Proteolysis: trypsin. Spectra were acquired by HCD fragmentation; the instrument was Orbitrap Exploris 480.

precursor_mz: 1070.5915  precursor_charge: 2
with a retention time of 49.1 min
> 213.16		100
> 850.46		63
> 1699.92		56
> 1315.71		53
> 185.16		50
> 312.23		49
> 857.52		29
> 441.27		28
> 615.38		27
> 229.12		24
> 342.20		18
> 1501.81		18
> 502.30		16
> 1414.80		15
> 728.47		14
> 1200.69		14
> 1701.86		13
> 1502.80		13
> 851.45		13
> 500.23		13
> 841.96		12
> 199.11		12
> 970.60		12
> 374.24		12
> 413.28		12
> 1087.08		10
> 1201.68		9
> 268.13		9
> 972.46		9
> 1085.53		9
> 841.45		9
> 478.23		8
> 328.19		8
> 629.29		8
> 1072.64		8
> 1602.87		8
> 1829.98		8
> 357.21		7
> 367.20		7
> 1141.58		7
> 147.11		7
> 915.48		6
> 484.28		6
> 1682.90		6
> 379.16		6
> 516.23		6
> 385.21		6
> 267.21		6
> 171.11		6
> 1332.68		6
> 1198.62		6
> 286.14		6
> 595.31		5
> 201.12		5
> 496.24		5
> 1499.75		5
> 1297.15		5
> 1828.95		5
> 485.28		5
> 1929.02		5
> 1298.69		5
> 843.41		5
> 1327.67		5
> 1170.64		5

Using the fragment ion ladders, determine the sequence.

Converting the precursor at m/z 1070.5915 (2+) to neutral mass gives 2139.168 Da.

y-ion series, C-terminus onward, starting at 19.018 (water plus a proton):
y1 147.11: +128.09 = K
y3 374.24: +227.13 = a gap (could be A + R, or L/I + N, or Q + V, in either order)
y4 502.30: +128.06 = Q
y5 615.38: +113.08 = L/I
y6 728.47: +113.09 = L/I
y7 857.52: +129.05 = E
y8 970.60: +113.08 = L/I
y10 1200.69: +230.09 = a gap (could be E + T, or M + V, in either order)
y11 1315.71: +115.02 = D
y12 1414.80: +99.09 = V
y13 1501.81: +87.01 = S
y14 1602.87: +101.06 = T
y15 1699.92: +97.05 = P
y16 1828.95: +129.03 = E
Delta (MH+ - last y): 311.23 = a gap of unknown composition

Stepping through the b ions from the N-terminus, beginning from a proton (1.007):
b2 213.16: +212.15 = a gap (could be L/I + V, in either order)
b3 312.23: +99.07 = V
b4 441.27: +129.04 = E

What the steps support is [gap 212.15]VEPTSVD[gap 230.09]LELLQ[gap 227.13]K; they leave the rest open. Any L could be I.

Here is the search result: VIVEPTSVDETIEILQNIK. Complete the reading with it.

212.15: VI, 212.152 by calculation
230.09: ET, 230.090 by calculation
227.13: NI, 227.127 by calculation
Total: 2139.167 Da calculated, 2139.168 Da from the precursor.

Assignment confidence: very high, 99%
Fragment annotation:
y1	147.11
y3	374.24
y4	502.30
y5	615.38
y6	728.47
y7	857.52
y8	970.60
y10	1200.69
y11	1315.71
y12	1414.80
y13	1501.81
y14	1602.87
y15	1699.92
y15^2	850.46
y16	1828.95
b2	213.16
b3	312.23
b4	441.27
y3-NH3	357.21
y4-NH3	485.28
y11-NH3	1298.69
y15-NH3	1682.90
y15-H2O^2	841.45
y15-NH3^2	841.96
a2	185.16
a4	413.28
int PT-CO	171.11
int PT	199.11
int VE-CO	201.12
int VE	229.12
int PTS-H2O	268.13
int PTS	286.14
int IVE	342.20
int PTSV	385.21
int PTSVD	500.23